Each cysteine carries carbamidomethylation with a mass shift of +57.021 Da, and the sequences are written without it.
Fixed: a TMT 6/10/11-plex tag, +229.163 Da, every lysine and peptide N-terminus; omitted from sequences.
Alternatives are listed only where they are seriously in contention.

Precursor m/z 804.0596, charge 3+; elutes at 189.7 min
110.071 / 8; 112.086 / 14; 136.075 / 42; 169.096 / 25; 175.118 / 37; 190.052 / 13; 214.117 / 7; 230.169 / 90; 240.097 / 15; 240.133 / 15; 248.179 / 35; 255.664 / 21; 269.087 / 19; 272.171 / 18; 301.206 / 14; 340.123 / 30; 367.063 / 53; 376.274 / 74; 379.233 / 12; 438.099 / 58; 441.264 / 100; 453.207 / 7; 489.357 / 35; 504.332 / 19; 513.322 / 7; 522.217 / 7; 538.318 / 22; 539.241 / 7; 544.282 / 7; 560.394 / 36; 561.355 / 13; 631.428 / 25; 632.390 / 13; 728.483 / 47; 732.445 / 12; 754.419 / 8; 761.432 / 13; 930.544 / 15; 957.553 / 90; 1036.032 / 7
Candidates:
1) AGT(ph)PPPDDEQYDSPAALK (0.99)
Molecular formula: C97[13C]8H163N22[15N]2O38P
Precursor error: +2.6 ppm
Cleavages seen: 8 of 17
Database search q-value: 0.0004
Taxon: Chlamydomonas reinhardtii
Observed mass: 2409.157 Da
Assignments: Imm-Y (136.075) | whole tag (230.169) | internal-PAA (240.133) | b1 (301.206) | y1 (376.274) | b3-H3PO4 (441.264) | y2 (489.357) | internal-PPPDD (522.217) | b4-H3PO4 (538.318) | b3 (539.241) | y3 (560.394) | y4 (631.428) | y5 (728.483) | y7 (930.544)

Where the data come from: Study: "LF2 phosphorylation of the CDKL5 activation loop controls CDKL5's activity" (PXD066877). The sample was prepared from Chlamydomonas reinhardtii. Sample conditions: method: TMT 6-plex, Q Exactive Plus. Digest: trypsin. The fragmentation method was HCD.